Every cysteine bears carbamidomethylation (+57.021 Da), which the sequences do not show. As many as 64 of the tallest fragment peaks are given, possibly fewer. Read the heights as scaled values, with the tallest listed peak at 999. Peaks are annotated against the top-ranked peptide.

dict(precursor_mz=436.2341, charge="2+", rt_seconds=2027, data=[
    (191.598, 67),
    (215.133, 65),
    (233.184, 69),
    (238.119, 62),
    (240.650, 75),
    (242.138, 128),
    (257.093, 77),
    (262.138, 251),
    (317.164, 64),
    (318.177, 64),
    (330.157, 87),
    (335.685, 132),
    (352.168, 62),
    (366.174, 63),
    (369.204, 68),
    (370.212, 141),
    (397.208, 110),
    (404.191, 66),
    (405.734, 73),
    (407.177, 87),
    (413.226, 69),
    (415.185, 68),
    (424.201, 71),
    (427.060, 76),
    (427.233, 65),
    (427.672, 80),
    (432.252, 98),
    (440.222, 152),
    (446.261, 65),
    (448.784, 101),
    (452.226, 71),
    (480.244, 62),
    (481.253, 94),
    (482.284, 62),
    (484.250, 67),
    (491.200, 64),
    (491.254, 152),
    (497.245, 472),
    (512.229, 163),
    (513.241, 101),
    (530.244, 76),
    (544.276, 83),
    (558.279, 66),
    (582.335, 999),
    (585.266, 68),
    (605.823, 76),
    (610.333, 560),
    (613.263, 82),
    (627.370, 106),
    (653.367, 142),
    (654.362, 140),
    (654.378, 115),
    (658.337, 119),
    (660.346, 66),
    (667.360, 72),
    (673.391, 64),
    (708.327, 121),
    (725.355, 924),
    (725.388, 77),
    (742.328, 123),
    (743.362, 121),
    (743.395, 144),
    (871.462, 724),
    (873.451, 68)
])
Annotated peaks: 262.138: y2, 397.208: internal-PEGL, 427.233: parent-H2O++, 440.222: b4, 497.245: b5, 512.229: internal-PEGLD, 582.335: a6, 610.333: b6, 658.337: y6, 708.327: b7-NH3, 725.355: b7, 871.462: parent
Leading candidate: GRPEGLDK
ID confidence: fairly high
Mods: none | Molecular formula: C36H62N12O13 | Calculated monoisotopic mass: 870.4559 Da | Explained intensity: 51% | Bonds covered: 5 of 7 | Source protein: Aldehyde dehydrogenase (CCNA_00424, A0A0H3C6U9) | Location: 349-356 | Species: Caulobacter vibrioides | Specificity: one end was not made by the enzyme | Residues the ladder does not order: G1-R2, P3-E4

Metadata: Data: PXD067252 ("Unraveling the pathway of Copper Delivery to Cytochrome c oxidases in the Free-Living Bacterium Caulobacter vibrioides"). The biological source of the sample is Caulobacter vibrioides NA1000. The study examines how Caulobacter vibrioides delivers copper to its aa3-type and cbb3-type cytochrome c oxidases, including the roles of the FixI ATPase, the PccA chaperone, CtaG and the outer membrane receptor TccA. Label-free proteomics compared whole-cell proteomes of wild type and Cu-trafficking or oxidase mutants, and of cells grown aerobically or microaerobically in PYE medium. Digestion enzyme: trypsin. The instrument in this experiment was timsTOF Pro.